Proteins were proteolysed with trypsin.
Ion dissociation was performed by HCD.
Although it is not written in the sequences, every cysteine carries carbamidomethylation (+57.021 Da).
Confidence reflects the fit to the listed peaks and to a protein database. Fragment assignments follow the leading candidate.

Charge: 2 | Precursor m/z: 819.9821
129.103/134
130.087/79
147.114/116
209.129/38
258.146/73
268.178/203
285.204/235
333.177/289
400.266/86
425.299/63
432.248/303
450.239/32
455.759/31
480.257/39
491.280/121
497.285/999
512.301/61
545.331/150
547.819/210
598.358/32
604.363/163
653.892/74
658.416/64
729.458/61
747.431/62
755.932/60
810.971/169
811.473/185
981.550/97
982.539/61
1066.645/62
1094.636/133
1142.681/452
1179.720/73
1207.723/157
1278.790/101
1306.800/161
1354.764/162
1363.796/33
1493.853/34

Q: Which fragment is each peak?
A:
129.103: y1-H2O
130.087: y1-NH3
147.114: y1
258.146: y2-H2O
268.178: b2-NH3
285.204: b2
333.177: y3
432.248: y4
455.759: b9++
480.257: b4-NH3
491.280: b10++
497.285: b4
545.331: y5
547.819: b11++
604.363: b12++
653.892: b13++
658.416: y6
729.458: y7
747.431: y15-NH3++
755.932: y15++
810.971: p-H2O++
811.473: p-NH3++
981.550: b10
1066.645: a11
1094.636: b11
1142.681: y12
1179.720: a12
1207.723: b12
1278.790: a13
1306.800: b13
1354.764: y14
1363.796: b14
1493.853: y15-NH3

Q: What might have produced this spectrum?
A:
#1 KRPN(deam)GVSAVALLVGEK (prob. 99%)